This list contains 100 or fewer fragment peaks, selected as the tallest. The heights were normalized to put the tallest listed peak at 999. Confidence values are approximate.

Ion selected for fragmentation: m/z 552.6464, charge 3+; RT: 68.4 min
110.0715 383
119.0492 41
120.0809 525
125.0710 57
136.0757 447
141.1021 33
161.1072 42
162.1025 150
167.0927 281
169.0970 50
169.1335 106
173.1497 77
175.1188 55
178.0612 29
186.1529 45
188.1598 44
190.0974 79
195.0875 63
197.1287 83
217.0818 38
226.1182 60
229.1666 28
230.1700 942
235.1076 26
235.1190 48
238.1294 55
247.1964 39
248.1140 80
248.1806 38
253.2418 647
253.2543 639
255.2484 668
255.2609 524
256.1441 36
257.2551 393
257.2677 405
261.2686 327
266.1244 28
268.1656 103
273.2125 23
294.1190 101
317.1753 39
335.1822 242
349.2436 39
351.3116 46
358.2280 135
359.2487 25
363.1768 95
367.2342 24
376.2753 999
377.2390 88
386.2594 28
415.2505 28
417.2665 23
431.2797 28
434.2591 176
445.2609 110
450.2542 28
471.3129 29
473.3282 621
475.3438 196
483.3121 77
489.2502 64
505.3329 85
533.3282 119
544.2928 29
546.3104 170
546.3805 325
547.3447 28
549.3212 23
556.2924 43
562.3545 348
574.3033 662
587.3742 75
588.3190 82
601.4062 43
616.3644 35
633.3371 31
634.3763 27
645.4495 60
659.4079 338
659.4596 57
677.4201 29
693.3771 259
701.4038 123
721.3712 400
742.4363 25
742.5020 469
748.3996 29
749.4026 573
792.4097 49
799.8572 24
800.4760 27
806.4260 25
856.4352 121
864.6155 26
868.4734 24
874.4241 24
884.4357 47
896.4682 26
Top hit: (+229.16)-QSEFYLPWK(+229.16)
Conf.: confident, 99%
Other candidates: none close
PTMs: a TMT 6/10/11-plex tag on the N-terminus and a TMT 6/10/11-plex tag on K9 | Intensity explained: 35% | Cleavages seen: 8 of 8 | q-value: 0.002 | Taxon: Pisum sativum | Observed mass: 1654.917 Da | Order not shown by the fragments: none
Assigned peaks:
| m/z | ion |
|---|---|
| 120.08 | F immonium |
| 136.08 | Y immonium |
| 230.17 | intact tag |
| 358.23 | b1 |
| 359.25 | y1-NH3 |
| 376.28 | y1 |
| 417.27 | a2 |
| 445.26 | b2 |
| 546.31 | a3 |
| 556.29 | b3-H2O |
| 562.35 | y2 |
| 574.30 | b3 |
| 659.41 | y3 |
| 693.38 | a4 |
| 721.37 | b4 |
| 856.44 | a5 |
| 884.44 | b5 |

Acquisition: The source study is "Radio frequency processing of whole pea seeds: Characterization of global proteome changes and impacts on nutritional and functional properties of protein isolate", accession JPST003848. The sample comes from Lathyrus oleraceus subsp. oleraceus. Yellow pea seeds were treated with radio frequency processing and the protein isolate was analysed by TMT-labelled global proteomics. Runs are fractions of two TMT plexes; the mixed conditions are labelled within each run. The sample: material: seed protein isolate. Enzyme: trypsin. The data come from Q Exactive.